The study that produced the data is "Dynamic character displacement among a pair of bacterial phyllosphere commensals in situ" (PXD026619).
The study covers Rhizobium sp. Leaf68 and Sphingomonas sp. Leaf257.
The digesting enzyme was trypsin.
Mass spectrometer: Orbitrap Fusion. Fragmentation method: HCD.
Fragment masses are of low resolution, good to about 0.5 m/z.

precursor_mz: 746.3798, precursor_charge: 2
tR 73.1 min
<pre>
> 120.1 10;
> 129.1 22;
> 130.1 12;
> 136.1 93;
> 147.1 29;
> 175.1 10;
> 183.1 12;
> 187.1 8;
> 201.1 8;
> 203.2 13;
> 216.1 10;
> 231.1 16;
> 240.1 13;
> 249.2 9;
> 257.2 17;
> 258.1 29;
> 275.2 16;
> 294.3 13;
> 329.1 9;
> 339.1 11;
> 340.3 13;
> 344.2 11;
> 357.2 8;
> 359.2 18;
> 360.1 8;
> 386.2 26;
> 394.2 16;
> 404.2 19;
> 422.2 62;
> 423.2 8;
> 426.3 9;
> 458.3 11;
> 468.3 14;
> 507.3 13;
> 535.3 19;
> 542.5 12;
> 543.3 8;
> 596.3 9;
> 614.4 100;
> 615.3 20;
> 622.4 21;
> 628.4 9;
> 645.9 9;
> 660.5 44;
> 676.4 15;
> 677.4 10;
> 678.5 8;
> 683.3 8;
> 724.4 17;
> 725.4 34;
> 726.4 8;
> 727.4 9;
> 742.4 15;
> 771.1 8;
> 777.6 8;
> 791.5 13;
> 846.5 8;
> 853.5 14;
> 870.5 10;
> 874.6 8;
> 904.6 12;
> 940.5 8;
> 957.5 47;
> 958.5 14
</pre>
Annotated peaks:
120.1,Imm-F
129.1,y(1)-H2O
136.1,Imm-Y
147.1,y(1)
231.1,a(2)
257.2,y(2)-H2O
258.1,y(2)-NH3
275.2,y(2)
386.2,y(3)-H2O
394.2,a(3)
404.2,y(3) or b(3)-H2O
422.2,b(3)
423.2,b(3) iso1
507.3,a(4)
535.3,b(4)
614.4,y(5)
615.3,y(5) iso1
622.4,b(5)
724.4,y(6)-H2O
725.4,y(6)-NH3
726.4,y(6)-NH3 iso1
742.4,y(6)
853.5,y(7)-NH3
870.5,y(7)
940.5,y(8)-NH3
957.5,y(8)
Ranked matches: {"[-17.0265]-QFYLSQQPIEQK": 0.99}
Modified residues: cyclisation to pyroglutamate on the N-terminus | Molecular formula: C69H102N16O21 | Calculated mass: 1490.7405 Da | Precursor mass error: +3.0 ppm | Intensity explained: 61% | Cleavages seen: 7 of 11 | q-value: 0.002 | From protein: Catalase (HKX05_19820, A0A7Y7QYC4) | Location: 482-493 | Precursor neutral mass: 1490.745 Da | Order taken from the database: Q1-Y3, P8-E10